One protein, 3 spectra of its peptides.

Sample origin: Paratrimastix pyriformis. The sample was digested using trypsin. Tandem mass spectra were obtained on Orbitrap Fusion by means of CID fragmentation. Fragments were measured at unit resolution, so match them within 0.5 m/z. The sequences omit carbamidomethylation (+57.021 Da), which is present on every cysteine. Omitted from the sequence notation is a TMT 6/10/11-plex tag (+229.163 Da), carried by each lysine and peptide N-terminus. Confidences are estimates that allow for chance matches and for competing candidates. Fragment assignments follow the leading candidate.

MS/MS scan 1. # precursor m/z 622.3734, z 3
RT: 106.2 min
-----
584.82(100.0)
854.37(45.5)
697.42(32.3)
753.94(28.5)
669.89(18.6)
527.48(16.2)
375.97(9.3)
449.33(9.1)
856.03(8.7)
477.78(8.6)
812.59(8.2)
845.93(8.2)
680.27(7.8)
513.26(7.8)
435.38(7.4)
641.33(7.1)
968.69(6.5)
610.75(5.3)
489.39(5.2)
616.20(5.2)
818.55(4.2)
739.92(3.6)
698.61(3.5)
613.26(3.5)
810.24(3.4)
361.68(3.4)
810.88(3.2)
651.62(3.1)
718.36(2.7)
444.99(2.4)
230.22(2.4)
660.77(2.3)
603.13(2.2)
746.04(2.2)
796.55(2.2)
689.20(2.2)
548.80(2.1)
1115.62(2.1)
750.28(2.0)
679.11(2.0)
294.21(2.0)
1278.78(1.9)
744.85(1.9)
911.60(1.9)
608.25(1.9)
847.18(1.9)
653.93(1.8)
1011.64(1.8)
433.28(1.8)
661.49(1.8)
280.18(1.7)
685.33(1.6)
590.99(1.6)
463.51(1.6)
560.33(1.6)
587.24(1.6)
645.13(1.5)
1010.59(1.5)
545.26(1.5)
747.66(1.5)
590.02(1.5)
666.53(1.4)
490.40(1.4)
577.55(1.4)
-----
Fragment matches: {"527.48": "y(5)", "697.42": "y(7)", "812.59": "y(8)", "911.60": "y(9)", "968.69": "y(10)", "1115.62": "y(11)", "1278.78": "y(12)", "375.97": "b(2)(2+)", "449.33": "b(3)(2+)", "477.78": "b(4)(2+)", "584.82": "b(6)(2+)", "669.89": "b(8)(2+)", "753.94": "b(10)(2+)", "810.88": "b(11)(2+)", "845.93": "b(12)(2+)", "698.61": "y(7) iso1"}
Match: KYFGVDLGPALAR
Conf.: 99%

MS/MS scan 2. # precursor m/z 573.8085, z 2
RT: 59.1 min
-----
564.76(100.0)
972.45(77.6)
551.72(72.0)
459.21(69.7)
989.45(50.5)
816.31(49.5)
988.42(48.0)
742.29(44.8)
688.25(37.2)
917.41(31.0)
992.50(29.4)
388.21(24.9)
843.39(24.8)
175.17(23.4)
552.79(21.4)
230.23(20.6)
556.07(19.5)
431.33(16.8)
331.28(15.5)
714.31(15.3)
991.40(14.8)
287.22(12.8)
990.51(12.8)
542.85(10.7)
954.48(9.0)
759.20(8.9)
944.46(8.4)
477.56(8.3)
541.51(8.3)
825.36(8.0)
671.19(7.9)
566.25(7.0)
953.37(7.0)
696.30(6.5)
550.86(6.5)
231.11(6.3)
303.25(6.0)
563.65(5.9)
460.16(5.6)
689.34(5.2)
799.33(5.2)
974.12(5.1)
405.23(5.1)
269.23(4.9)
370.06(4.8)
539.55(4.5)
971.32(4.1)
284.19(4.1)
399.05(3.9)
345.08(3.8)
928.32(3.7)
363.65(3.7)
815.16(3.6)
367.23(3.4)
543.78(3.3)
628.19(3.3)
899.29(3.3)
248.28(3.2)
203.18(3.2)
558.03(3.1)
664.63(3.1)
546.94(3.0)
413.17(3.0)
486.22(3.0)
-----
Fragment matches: {"175.17": "y(1)", "405.23": "y(3)", "688.25": "y(5)", "759.20": "y(6)", "816.31": "y(7)", "331.28": "b(1)", "388.21": "b(2)", "459.21": "b(3)", "742.29": "b(5)", "843.39": "b(6)", "972.45": "b(7)", "671.19": "y(5)-NH3", "799.33": "y(7)-NH3", "825.36": "b(6)-H2O", "954.48": "b(7)-H2O", "303.25": "a(1)", "431.33": "a(3)", "714.31": "a(5)", "944.46": "a(7)", "287.22": "y(4)-H2O(2+) or y(2)-NH3", "564.76": "parent-H2O(2+)", "460.16": "b(3) iso1", "689.34": "y(5) iso1"}
Match: TGAPWTER
Conf.: 99%

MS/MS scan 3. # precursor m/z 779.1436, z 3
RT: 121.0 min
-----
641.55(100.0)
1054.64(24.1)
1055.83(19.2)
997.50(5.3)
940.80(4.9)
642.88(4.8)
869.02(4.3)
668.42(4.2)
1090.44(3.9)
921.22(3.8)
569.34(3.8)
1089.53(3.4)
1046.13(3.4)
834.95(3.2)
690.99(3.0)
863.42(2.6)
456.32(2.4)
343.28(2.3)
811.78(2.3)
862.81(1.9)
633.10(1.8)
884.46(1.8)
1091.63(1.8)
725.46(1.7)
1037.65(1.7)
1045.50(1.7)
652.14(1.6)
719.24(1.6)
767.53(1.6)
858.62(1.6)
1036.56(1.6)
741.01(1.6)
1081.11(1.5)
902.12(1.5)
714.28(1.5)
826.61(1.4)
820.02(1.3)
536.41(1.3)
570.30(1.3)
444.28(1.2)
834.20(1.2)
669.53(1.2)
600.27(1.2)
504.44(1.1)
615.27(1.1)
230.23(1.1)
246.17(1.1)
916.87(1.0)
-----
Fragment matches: {"641.55": "y(9)(2+)", "834.95": "y(13)(2+)", "940.80": "y(15)(2+)", "343.28": "b(1)", "456.32": "b(2)", "569.34": "b(3)", "668.42": "b(4)", "1054.64": "b(8)", "811.78": "b(11)(2+)", "869.02": "b(12)(2+)", "1046.13": "b(15)(2+)", "570.30": "b(3) iso1", "669.53": "b(4) iso1", "1055.83": "b(8) iso1"}
Match: LILVGTLDPIKNPQEAR
Conf.: 99%

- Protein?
  GDP-Man:Man(3)GlcNAc(2)-PP-Dol alpha-1,2-mannosyltransferase (PAPYR_5396, A0ABQ8UI24).

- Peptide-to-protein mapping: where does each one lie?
  KYFGVDLGPALAR (140-152), TGAPWTER (360-367), LILVGTLDPIKNPQEAR (370-386).

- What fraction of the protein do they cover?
  Sequence coverage is 7% (38 of 562 residues).